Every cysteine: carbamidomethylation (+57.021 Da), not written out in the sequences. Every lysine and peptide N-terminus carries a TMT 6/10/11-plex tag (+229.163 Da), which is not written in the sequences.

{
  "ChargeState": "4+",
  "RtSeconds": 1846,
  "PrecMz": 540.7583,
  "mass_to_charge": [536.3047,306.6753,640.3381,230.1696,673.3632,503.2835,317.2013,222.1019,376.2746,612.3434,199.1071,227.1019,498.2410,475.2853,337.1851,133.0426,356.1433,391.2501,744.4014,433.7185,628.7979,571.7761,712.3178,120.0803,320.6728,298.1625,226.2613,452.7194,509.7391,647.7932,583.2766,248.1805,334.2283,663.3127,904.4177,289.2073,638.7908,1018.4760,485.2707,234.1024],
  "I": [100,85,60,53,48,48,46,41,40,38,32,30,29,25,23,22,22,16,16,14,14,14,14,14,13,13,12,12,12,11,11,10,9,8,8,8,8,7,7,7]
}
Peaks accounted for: 376.2746 is y(1)+; 536.3047 is y(2)+; 673.3632 is y(3)+; 337.1851 is y(3)++; 744.4014 is y(4)+; 452.7194 is y(5)++; 1018.4760 is y(6)+; 509.7391 is y(6)++; 583.2766 is y(7)++; 647.7932 is y(8)++; 712.3178 is y(9)++; 317.2013 is b(1)+; 503.2835 is b(2)+; 640.3381 is b(3)+; 320.6728 is b(3)++; 433.7185 is b(5)++; 498.2410 is b(6)++; 571.7761 is b(7)++; 628.7979 is b(8)++; 638.7908 is y(8)-H2O++; 485.2707 is b(2)-H2O+; 289.2073 is a(1)+; 475.2853 is a(2)+; 612.3434 is a(3)+; 199.1071 is int PE-CO; 227.1019 is int PE; 356.1433 is int PEE; 120.0803 is F immonium; 133.0426 is C(cam) immonium; 230.1696 is tag ion
Candidates:
#1 SWHPEEFNCAHCK, near certain, 99%
Mods: only the fixed ones
Molecular formula: C89[13C]8H140N24[15N]2O26S2
Calculated mass: 2159.0083 Da
Error: -1.9 ppm
Share of listed intensity explained: 79%
Backbone bonds with an ion: 12 of 12
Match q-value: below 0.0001
Taxon: Homo sapiens

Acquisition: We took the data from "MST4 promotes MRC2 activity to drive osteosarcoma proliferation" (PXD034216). The biological material was derived from Homo sapiens. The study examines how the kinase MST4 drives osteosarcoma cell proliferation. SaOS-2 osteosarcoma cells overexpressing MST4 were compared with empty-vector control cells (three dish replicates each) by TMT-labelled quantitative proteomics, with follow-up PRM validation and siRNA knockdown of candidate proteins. Experimental condition: strain: SaOS-2; material: osteosarcoma cells; tmt mix: MST4 overexpression and empty vector control, three replicates each. Protease: trypsin. Data were collected with HCD fragmentation on Orbitrap Fusion.